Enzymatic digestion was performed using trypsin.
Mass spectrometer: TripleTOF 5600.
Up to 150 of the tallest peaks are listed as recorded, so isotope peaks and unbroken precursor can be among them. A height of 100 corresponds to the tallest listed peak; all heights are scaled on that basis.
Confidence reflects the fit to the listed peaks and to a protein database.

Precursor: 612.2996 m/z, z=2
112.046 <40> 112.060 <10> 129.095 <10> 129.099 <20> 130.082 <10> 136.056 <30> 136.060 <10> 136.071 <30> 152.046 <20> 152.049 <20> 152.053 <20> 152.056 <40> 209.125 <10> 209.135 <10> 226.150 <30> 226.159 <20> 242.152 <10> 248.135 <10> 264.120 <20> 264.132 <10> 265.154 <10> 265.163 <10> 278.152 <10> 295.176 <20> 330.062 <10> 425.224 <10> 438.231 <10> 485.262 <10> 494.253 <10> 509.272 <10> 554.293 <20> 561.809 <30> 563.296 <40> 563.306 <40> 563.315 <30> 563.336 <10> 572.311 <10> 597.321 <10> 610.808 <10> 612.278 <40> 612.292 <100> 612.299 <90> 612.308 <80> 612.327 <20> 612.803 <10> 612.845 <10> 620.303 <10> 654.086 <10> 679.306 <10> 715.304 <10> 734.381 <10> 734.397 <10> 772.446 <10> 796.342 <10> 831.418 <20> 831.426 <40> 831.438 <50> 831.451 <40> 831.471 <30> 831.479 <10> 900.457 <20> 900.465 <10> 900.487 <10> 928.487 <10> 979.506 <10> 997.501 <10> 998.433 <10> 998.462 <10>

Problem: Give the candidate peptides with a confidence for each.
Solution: KPS(ph)PPQAGAYK (very high)

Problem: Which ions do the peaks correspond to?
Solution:
209.125,b2-NH3
226.159,b2
295.176,b3-H3PO4
438.231,y4
509.272,y5
563.306,parent-H3PO4^2
612.292,parent^2
620.303,y6-NH3
715.304,b6
734.381,y7
831.438,y8
900.457,y9-H3PO4
979.506,b10-H3PO4
997.501,y10-H3PO4
998.433,y9